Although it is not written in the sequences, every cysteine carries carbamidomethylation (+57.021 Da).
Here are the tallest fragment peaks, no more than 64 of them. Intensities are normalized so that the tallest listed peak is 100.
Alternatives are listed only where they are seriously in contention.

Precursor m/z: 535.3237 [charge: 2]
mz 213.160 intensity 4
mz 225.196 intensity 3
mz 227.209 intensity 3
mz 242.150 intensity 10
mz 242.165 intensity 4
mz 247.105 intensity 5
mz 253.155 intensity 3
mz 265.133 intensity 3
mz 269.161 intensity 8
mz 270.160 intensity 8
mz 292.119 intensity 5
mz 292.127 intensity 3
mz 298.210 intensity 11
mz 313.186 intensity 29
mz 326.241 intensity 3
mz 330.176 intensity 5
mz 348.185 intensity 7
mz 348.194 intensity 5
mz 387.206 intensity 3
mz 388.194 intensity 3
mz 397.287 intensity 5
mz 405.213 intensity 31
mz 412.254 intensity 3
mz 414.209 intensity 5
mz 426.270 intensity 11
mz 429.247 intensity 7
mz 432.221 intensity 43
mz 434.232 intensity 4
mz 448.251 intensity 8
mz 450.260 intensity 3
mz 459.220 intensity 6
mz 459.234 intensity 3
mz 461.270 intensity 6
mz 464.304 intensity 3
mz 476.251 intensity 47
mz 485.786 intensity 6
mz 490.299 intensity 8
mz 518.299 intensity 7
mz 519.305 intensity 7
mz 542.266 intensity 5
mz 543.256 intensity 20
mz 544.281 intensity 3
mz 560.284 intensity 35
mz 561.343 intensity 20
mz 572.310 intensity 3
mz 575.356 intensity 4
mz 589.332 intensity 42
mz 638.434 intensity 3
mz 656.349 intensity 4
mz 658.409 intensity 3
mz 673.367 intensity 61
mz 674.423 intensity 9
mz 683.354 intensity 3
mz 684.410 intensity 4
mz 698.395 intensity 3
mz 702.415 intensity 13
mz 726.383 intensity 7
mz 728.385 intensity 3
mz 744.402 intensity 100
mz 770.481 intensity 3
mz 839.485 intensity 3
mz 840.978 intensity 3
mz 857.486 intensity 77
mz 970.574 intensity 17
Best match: VLIALQYIH (0.99)
PTMs: none | Calculated mass: 1068.6332 Da | Error: -0.3 ppm | Explained intensity: 69% | Backbone bonds with an ion: 7 of 8 | Species: Caulobacter vibrioides | Termini: one end was not made by the enzyme | Order not fixed by the main ion series: I8-H9
Fragment assignments:
213.160 b2
242.150 int. LQ
269.161 y2
292.127 int. QY
298.210 int. LIA
313.186 int. ALQ
326.241 b3
397.287 b4
405.213 int. LQY
426.270 int. IALQ
429.247 y7++
432.221 y3
476.251 int. ALQY
485.786 y8++
518.299 int. LQYI
543.256 y4-NH3
560.284 y4
656.349 y5-NH3
673.367 y5
744.402 y6
857.486 y7
970.574 y8

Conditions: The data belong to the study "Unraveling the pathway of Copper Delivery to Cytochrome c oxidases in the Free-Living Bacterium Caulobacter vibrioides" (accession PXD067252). The analysed material came from Caulobacter vibrioides NA1000. Sample details: strain: NA1000; material: whole cells. The protease here was trypsin. The peptides were measured on timsTOF Pro.